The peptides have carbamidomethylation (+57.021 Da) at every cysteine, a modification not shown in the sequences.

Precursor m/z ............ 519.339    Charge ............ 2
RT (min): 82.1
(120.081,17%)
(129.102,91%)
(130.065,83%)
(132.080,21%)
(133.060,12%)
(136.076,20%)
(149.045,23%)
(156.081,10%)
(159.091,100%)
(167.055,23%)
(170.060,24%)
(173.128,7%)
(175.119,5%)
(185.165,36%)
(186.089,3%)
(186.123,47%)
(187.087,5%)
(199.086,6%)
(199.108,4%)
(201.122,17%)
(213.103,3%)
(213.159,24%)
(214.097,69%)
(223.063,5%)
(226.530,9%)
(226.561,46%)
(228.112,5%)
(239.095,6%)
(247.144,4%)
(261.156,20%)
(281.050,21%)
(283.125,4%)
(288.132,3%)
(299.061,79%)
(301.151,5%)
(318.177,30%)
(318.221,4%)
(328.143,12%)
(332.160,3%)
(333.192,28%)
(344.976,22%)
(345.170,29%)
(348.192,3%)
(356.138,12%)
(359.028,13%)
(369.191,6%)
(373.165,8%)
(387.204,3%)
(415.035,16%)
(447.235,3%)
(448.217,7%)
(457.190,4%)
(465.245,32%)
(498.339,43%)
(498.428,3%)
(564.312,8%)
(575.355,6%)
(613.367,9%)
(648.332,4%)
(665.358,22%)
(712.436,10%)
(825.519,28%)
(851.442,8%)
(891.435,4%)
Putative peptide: IVIVDPLLR
Match confidence: moderate
Other possibilities: nothing close
Neutral mass: 1036.663 Da
Peak labels: 175.119 [y1+] | 185.165 [a2+] | 213.159 [b2+] | 498.339 [y4+] | 613.367 [y5+] | 712.436 [y6+] | 825.519 [y7+]

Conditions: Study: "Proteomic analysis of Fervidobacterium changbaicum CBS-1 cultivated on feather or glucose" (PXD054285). Sample origin: Fervidobacterium changbaicum. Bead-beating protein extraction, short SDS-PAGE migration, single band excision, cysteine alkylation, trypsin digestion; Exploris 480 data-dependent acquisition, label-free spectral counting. The sample: strain: CBS-1; genome: CP026721. Proteolytic enzyme: trypsin. The experiment used Orbitrap Exploris 480 as its mass spectrometer.